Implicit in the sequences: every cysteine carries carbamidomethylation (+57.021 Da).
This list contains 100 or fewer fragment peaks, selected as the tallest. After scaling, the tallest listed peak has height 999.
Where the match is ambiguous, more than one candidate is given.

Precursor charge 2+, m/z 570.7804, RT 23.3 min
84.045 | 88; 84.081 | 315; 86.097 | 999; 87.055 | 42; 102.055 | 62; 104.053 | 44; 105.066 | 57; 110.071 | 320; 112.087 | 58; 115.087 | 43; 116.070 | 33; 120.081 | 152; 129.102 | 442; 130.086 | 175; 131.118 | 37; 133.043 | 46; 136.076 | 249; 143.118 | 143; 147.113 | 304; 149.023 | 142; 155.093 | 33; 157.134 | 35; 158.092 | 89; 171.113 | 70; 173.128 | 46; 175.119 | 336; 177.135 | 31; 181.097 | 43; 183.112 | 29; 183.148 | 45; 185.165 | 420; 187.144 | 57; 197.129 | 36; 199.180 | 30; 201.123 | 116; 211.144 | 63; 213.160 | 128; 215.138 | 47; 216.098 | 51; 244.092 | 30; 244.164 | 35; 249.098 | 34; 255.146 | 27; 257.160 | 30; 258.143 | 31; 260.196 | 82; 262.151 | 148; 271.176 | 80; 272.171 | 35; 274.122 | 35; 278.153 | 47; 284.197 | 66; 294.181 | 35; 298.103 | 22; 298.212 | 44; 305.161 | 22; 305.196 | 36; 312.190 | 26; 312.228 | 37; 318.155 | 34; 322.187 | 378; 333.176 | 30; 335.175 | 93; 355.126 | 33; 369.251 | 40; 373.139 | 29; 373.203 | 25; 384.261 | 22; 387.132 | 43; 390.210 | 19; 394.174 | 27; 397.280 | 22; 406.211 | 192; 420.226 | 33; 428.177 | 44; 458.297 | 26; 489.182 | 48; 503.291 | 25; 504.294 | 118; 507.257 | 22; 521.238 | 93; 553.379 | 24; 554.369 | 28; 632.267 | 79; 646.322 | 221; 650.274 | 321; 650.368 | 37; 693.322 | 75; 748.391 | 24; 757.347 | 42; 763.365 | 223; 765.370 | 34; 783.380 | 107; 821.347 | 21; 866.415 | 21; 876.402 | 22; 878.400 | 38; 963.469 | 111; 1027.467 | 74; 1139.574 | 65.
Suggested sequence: IPM[Oxidation]HPECLK [almost certain, 99%]
Elemental formula: C49H81N13O14S2 | Theoretical neutral mass: 1139.5467 Da | Intensity explained: 39% | Bonds covered: 7 of 8 | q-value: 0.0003 | From protein: Putative pdz and lim domain protein (G4VPH8) | Location: 269-277 | Taxon: Schistosoma mansoni | Precursor neutral mass: 1139.546 Da | Order not fixed by the main ion series: P5-E6
Labelled peaks: y1 (147.113), y2 (260.196), y3 (420.226), y5 (646.322), y6 (783.380), y8 (1027.467), b2 (211.144), y1-H2O (129.102), y1-NH3 (130.086), y6-H2O (765.370), y7-CH4SO (866.415), y8-CH4SO (963.469), b3-CH4SO (294.181), a2 (183.148), int(PEC) (387.132), immonium E-H2O (84.045), immonium K-NH3 (84.081), immonium L/I (86.097), immonium E (102.055), immonium M (104.053), immonium H (110.071), immonium C(cam) (133.043)

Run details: The sample was taken from Schistosoma mansoni. The sample: material: male head; time: adult, 45 days after mouse infection; sex: male. Protease for the digest: trypsin.